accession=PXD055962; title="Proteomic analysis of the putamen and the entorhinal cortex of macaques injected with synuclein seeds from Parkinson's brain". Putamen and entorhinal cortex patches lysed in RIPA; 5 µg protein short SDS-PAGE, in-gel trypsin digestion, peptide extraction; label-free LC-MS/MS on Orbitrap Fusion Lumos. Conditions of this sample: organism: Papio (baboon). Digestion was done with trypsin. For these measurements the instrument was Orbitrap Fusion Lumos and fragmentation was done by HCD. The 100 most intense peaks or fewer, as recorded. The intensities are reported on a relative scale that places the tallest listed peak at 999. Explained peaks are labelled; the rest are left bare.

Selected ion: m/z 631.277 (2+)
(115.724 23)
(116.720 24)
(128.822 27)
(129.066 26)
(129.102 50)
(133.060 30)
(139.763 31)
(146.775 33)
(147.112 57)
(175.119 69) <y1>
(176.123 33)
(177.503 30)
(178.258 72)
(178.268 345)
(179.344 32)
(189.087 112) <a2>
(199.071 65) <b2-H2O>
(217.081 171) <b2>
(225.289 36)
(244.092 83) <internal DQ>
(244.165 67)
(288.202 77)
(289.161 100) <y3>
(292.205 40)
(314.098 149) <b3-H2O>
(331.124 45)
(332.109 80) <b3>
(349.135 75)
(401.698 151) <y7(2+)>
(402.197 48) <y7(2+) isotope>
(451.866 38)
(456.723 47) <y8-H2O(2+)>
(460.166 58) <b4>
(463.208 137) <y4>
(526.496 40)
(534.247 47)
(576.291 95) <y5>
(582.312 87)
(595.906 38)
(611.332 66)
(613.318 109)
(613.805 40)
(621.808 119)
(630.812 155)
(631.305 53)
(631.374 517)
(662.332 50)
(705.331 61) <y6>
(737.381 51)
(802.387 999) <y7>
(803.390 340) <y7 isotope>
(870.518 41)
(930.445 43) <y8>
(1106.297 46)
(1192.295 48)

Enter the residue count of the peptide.
11 residues long.

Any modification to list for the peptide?
Yes; propionamide on C8.

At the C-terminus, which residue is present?
R (arginine).

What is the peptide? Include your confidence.
DTDQPEIC[+71.0371]GGR
How sure: 0.90

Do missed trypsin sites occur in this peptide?
No, none.

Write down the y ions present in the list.
y1, y3, y4, y5, y6, y7 and y8.